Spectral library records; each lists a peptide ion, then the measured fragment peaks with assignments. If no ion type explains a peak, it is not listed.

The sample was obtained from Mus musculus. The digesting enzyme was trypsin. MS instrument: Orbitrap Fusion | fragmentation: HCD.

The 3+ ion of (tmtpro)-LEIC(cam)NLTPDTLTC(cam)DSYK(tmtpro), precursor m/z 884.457
136.076:0.08 = immonium Y
185.092:0.05 = internal PD-CO
187.144:0.08 = internal LT-CO
200.139:0.05 = internal NL-CO
213.087:0.26 = internal PD
215.139:0.11 = internal LT
217.082:0.06 = internal DT
228.135:0.04 = internal NL
262.086:0.05 = internal TC(cam)
275.081:0.13 = internal C(cam)N
276.065:0.06 = internal C(cam)D
296.124:0.33 = internal TPD-H2O
305.215:0.14 = intact tag
314.135:0.42 = internal TPD
363.097:0.06 = internal C(cam)DS
377.113:0.05 = internal TC(cam)D
388.165:0.04 = internal IC(cam)N
390.305:0.08 = a1
415.184:0.05 = internal TPDT
418.300:0.33 = b1
427.219:0.10 = internal LTPD
451.321:0.86 = y1
519.346:0.05 = a2
528.266:0.05 = internal PDTLT
547.343:0.83 = b2
614.384:0.37 = y2
632.430:0.09 = a3
642.414:0.06 = b3-H2O
660.427:0.65 = b3
701.416:0.54 = y3
743.365:0.06 = y10-H2O++
752.373:0.05 = y10++
792.462:0.09 = a4
798.432:0.05 = y4-H2O
816.444:0.32 = y4
820.457:0.43 = b4
906.505:0.13 = a5
934.500:1.00 = b5
958.467:0.04 = y5-H2O
976.475:0.46 = y5
1019.588:0.16 = a6
1047.585:0.47 = b6
1077.522:0.51 = y6
1120.636:0.09 = a7
1130.621:0.17 = b7-H2O
1148.632:0.68 = b7
1190.609:0.10 = y7
1291.652:0.06 = y8
1485.722:0.05 = y10-H2O
1503.734:0.27 = y10
Posterior probability: 99%

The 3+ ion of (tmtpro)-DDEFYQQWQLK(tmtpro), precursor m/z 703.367
101.072:0.07 = immonium Q
102.056:0.03 = immonium E
120.081:0.12 = immonium F
136.076:0.29 = immonium Y
159.092:0.23 = immonium W
305.216:0.11 = intact tag
420.243:0.03 = b1
451.322:1.00 = y1
535.271:0.08 = b2
564.406:0.60 = y2
664.312:0.21 = b3
675.438:0.10 = y3-NH3
692.463:0.13 = y3
783.385:0.09 = a4
811.380:0.41 = b4
878.542:0.07 = y4
946.449:0.08 = a5
974.443:0.13 = b5
1102.500:0.09 = b6
1230.558:0.06 = b7
Posterior probability: 99%

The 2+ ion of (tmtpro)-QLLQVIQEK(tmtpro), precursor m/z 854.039
101.071:0.07 = immonium Q
305.216:0.35 = intact tag
433.275:0.46 = b1
451.322:1.00 = y1
546.359:0.18 = b2
580.365:0.43 = y2
659.443:0.29 = b3
787.503:0.34 = b4
821.508:0.21 = y4
886.569:0.37 = b5
920.578:0.08 = y5
999.654:0.18 = b6
1048.634:0.11 = y6
1127.718:0.09 = b7
1161.718:0.12 = y7
1256.754:0.13 = b8
Posterior probability: 99%